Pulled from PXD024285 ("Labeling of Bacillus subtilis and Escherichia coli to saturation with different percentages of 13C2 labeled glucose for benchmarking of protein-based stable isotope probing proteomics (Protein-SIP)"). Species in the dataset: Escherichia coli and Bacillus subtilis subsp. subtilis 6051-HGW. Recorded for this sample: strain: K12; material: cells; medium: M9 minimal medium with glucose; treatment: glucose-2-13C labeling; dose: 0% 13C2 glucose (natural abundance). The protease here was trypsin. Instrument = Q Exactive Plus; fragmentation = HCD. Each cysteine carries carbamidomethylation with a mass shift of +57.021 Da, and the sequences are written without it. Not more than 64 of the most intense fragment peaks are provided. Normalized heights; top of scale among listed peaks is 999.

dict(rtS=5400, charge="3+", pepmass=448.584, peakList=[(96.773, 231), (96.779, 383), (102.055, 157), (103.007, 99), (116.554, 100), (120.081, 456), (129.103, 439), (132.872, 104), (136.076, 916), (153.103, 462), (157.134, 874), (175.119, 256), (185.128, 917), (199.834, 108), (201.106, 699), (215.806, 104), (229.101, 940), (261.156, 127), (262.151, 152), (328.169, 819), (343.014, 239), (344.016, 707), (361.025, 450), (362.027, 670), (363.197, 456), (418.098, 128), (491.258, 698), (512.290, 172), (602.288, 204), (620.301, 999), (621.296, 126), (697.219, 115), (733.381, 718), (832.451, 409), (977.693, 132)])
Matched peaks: 102.06 is imm E; 157.13 is a2; 175.12 is y1; 185.13 is b2; 201.11 is int. PM-CO; 229.10 is int. PM; 262.15 is y2; 328.17 is int. VPM; 363.20 is y3; 491.26 is y4; 512.29 is b5; 602.29 is y5-H2O; 620.30 is y5; 733.38 is y6; 832.45 is y7
Sequence: ALVPMVIEQTSR
Probability: 0.99
Modifications: none; Matched intensity: 58%; Cleavages seen: 8 of 11; Cleavage: one end was not made by the enzyme; Residues the ladder does not order: A1-L2, V3-M5